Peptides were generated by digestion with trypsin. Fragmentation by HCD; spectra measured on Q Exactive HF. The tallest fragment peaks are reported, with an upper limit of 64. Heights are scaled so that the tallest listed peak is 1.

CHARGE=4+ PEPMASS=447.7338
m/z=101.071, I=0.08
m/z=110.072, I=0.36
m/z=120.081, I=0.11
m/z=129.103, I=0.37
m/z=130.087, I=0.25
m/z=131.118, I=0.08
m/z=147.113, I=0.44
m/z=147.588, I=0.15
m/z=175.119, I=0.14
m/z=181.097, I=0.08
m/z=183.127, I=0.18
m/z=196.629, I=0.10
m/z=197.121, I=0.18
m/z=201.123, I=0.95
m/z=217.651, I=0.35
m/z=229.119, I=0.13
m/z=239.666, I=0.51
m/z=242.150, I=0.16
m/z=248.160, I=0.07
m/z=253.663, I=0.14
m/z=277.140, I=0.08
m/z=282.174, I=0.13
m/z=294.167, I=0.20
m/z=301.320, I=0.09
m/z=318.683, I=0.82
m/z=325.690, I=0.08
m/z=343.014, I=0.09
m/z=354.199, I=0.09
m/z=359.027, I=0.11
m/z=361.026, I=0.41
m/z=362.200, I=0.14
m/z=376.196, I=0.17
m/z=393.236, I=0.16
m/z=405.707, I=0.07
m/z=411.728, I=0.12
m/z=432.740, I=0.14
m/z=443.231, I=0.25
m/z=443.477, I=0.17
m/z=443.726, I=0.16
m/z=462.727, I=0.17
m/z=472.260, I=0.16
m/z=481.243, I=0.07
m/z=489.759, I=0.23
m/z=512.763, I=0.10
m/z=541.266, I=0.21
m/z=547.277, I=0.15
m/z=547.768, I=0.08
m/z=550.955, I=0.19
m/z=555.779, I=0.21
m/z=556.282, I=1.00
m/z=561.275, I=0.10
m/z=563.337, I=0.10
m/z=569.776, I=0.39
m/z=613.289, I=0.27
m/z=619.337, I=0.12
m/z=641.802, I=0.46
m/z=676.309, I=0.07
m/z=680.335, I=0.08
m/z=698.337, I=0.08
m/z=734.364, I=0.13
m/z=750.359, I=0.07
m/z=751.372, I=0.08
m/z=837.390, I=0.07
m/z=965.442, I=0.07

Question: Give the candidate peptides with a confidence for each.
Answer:
- HRVIGSGCNLDSARFR: very high, 99%

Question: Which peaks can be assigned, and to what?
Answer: {"110.072": "imm(H)", "120.081": "imm(F)", "147.588": "b2²⁺", "175.119": "y1", "197.121": "b3²⁺", "201.123": "int(LD-CO)", "229.119": "int(LD)", "253.663": "b4²⁺", "277.140": "b2-NH3", "282.174": "b5²⁺", "294.167": "b2", "318.683": "y5²⁺", "325.690": "b6²⁺", "354.199": "b7²⁺", "376.196": "y6²⁺", "393.236": "b3", "405.707": "b8²⁺", "432.740": "y7²⁺", "443.231": "prec-H2O⁴⁺", "443.477": "prec-NH3⁴⁺", "443.726": "prec-NH3⁴⁺ 13C", "462.727": "b9²⁺", "481.243": "y8-NH3²⁺", "489.759": "y8²⁺", "541.266": "y9²⁺", "550.955": "y15³⁺", "563.337": "b5", "569.776": "y10²⁺", "613.289": "y11²⁺", "619.337": "y5-NH3", "641.802": "y12²⁺", "698.337": "y13²⁺", "734.364": "y6-NH3"}